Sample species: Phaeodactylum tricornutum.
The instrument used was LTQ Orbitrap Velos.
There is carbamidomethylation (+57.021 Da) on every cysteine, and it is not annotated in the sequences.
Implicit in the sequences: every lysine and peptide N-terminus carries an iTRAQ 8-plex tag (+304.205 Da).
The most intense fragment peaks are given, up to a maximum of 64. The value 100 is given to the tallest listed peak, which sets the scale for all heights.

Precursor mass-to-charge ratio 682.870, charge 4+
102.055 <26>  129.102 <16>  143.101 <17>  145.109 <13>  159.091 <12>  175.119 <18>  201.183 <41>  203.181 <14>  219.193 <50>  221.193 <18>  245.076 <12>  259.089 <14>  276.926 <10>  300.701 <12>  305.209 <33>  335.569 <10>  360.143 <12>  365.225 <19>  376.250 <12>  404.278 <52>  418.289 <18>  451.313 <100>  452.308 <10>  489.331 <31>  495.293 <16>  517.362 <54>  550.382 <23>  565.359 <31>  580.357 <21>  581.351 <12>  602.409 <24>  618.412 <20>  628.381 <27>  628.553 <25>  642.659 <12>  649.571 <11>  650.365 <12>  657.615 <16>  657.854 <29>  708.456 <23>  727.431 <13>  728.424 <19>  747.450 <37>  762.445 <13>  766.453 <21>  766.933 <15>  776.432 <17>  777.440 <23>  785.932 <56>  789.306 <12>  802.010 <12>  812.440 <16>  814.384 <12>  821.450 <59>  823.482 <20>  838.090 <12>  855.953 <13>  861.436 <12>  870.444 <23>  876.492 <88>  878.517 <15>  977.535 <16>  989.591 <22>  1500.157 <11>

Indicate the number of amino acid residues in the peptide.
16 residues long.

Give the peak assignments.
451.31: y1+; 550.38: y2+; 708.46: y4+; 823.48: y5+; 628.38: y6++; 870.44: y10++; 404.28: b1+; 517.36: b2+; 618.41: b3+; 747.45: b4+; 876.49: b5+; 989.59: b6+; 728.42: y8-H3PO4++; 785.93: y9-H3PO4++; 821.45: y10-H3PO4++; 861.44: y10-H2O++; 259.09: int EE; 360.14: int TEE; 102.06: immonium E; 305.21: intact tag

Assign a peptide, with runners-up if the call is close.
1. VITEELADS(ph)MKDGTVK - very strong, 99%

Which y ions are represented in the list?
y1, y2, y4, y5, y6 and y10.

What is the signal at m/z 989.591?
What appears at m/z 989.591 is b6+, namely the first 6 residues (VITEEL), charge 1+.

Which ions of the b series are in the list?
b1, b2, b3, b4, b5 and b6.